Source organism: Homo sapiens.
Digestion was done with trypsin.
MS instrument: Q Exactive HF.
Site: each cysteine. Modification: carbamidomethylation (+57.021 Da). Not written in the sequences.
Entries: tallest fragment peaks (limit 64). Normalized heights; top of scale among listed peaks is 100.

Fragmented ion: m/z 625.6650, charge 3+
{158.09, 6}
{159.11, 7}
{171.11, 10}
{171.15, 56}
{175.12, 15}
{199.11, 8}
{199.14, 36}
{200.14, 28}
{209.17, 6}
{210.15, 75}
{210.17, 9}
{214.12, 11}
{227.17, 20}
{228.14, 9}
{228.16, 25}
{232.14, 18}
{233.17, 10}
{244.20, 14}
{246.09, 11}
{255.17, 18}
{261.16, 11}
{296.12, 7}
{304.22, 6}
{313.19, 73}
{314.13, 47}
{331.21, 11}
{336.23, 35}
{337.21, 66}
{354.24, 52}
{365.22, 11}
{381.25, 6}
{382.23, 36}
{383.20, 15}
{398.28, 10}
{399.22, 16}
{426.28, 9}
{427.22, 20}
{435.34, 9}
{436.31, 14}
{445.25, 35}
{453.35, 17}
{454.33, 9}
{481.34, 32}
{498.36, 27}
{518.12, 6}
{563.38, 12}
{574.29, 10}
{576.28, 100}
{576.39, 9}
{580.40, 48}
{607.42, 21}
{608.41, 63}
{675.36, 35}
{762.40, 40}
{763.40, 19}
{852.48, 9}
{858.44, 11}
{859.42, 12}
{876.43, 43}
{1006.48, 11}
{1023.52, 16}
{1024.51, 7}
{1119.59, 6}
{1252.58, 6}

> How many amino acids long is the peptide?
It has 17 residues.

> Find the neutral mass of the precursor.
Take the m/z, subtract 1.00728, multiply what remains by 3, and you get 1873.973 Da.

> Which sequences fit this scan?
VVNLPTDLFNSVMNVGR
Assignment confidence: confident, 99%

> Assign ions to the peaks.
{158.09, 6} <y1-NH3>
{159.11, 7} <unassigned>
{171.11, 10} <unassigned>
{171.15, 56} <a2>
{175.12, 15} <y1>
{199.11, 8} <unassigned>
{199.14, 36} <b2>
{200.14, 28} <unassigned>
{209.17, 6} <unassigned>
{210.15, 75} <unassigned>
{210.17, 9} <unassigned>
{214.12, 11} <unassigned>
{227.17, 20} <unassigned>
{228.14, 9} <unassigned>
{228.16, 25} <unassigned>
{232.14, 18} <y2>
{233.17, 10} <unassigned>
{244.20, 14} <unassigned>
{246.09, 11} <unassigned>
{255.17, 18} <unassigned>
{261.16, 11} <unassigned>
{296.12, 7} <internal PTD-H2O>
{304.22, 6} <unassigned>
{313.19, 73} <b3>
{314.13, 47} <internal PTD>
{331.21, 11} <y3>
{336.23, 35} <unassigned>
{337.21, 66} <unassigned>
{354.24, 52} <unassigned>
{365.22, 11} <unassigned>
{381.25, 6} <unassigned>
{382.23, 36} <unassigned>
{383.20, 15} <unassigned>
{398.28, 10} <unassigned>
{399.22, 16} <unassigned>
{426.28, 9} <b4>
{427.22, 20} <internal LPTD>
{435.34, 9} <unassigned>
{436.31, 14} <unassigned>
{445.25, 35} <y4>
{453.35, 17} <unassigned>
{454.33, 9} <unassigned>
{481.34, 32} <unassigned>
{498.36, 27} <unassigned>
{518.12, 6} <unassigned>
{563.38, 12} <unassigned>
{574.29, 10} <internal PTDLF>
{576.28, 100} <y5>
{576.39, 9} <unassigned>
{580.40, 48} <unassigned>
{607.42, 21} <unassigned>
{608.41, 63} <unassigned>
{675.36, 35} <y6>
{762.40, 40} <y7>
{763.40, 19} <unassigned>
{852.48, 9} <b8>
{858.44, 11} <unassigned>
{859.42, 12} <y8-NH3>
{876.43, 43} <y8>
{1006.48, 11} <y9-NH3>
{1023.52, 16} <y9>
{1024.51, 7} <unassigned>
{1119.59, 6} <unassigned>
{1252.58, 6} <unassigned>

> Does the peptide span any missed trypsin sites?
None.

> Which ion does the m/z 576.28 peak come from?
mz=576.28; ion=y5; description=the last 5 residues (MNVGR), charge 1+

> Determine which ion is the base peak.
The m/z 576.28 peak is y5, meaning the last 5 residues (MNVGR), charge 1+.

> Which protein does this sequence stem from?
Ropporin-1A (ROPN1, Q9HAT0), residues 96 to 112 (other genes whose proteins hold it: 1).